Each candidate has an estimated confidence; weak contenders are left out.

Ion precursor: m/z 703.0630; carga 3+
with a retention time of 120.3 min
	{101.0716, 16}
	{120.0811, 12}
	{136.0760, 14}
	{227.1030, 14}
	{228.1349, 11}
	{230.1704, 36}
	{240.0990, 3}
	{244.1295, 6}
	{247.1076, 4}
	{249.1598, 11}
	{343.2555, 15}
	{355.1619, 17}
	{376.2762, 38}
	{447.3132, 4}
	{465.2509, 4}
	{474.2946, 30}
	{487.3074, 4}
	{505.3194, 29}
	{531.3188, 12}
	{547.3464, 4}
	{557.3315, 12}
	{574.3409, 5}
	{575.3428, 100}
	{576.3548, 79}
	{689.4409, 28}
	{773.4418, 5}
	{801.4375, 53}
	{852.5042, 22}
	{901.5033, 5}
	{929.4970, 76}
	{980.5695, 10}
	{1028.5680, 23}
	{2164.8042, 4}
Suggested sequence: (tmt)-LMTPEQVVQYIAEK(tmt)
Estimated confidence: 0.99
Competing matches: -
PTMs: a TMT 6/10/11-plex tag on the N-terminus and a TMT 6/10/11-plex tag on K14; Molecular formula: C90[13C]8H161N19[15N]2O27S; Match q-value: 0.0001; Source protein: Acyl carrier protein (ndufab1a, Q6DH81); Species: Danio rerio; Neutral mass: 2106.167 Da; Order not fixed by the main ion series: P4-E5
Identified fragments: 101.0716 Imm-Q; 136.0760 Imm-Y; 227.1030 internal PE; 228.1349 internal QV; 230.1704 intact tag; 343.2555 b1; 355.1619 internal PEQ; 376.2762 y1; 474.2946 b2; 487.3074 y2-18; 505.3194 y2; 531.3188 y7-18^2; 547.3464 a3; 557.3315 b3-18; 575.3428 b3; 576.3548 y3; 689.4409 y4; 773.4418 a5; 801.4375 b5; 852.5042 y5; 901.5033 a6; 929.4970 b6; 980.5695 y6; 1028.5680 b7

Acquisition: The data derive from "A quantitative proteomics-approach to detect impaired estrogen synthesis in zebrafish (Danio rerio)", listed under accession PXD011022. Species of origin: Danio rerio. Sample conditions: material: liver; time: 21 days exposure. Proteins were cut into peptides with trypsin. Measured on Q Exactive.